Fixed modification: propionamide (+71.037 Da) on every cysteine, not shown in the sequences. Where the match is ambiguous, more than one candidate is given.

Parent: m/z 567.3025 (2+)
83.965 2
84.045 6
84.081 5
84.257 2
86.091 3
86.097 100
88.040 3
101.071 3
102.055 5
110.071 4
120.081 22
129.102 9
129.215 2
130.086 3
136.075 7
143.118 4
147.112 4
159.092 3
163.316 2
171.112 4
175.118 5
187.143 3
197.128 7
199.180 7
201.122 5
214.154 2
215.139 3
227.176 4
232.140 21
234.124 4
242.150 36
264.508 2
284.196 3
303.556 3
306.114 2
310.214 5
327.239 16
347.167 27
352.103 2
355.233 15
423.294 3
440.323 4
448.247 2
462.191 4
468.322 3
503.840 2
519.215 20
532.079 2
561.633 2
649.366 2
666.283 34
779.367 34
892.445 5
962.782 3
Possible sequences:
1) AGLILFGN(+0.98)DGR (0.99)
Mods: deamidation on N8
Elemental formula: C50H80N14O16
Theoretical neutral mass: 1132.5877 Da
Precursor error: +2.4 ppm
Bonds covered: 8 of 10
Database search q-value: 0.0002
Neutral mass: 1132.590 Da
Order not shown by the fragments: A1-L3
Labelled peaks: 175.118 y1 +R | 232.140 y2 +G | 347.167 y3 +D | 462.191 y4 +N(+0.98) | 519.215 y5 +G | 666.283 y6 +F | 779.367 y7 +L | 892.445 y8 +I | 242.150 b3 +AGL | 355.233 b4 +I | 468.322 b5 +L | 101.071 a2 | 214.154 a3 | 327.239 a4 | 440.323 a5 | 143.118 int. GL-CO | 171.112 int. GL | 199.180 int. LI-CO | 227.176 int. LI | 284.196 int. GLI | 86.097 L/I immonium | 88.040 D immonium | 120.081 F immonium

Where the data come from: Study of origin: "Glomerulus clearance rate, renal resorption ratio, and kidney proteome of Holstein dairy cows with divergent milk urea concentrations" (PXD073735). organism=Bos taurus. Sample details: strain: German Holstein; material: kidney cortex and medulla; medium: total mixed ration, 15% crude protein. The proteins were cleaved with trypsin. MS/MS acquired on Q Exactive HF.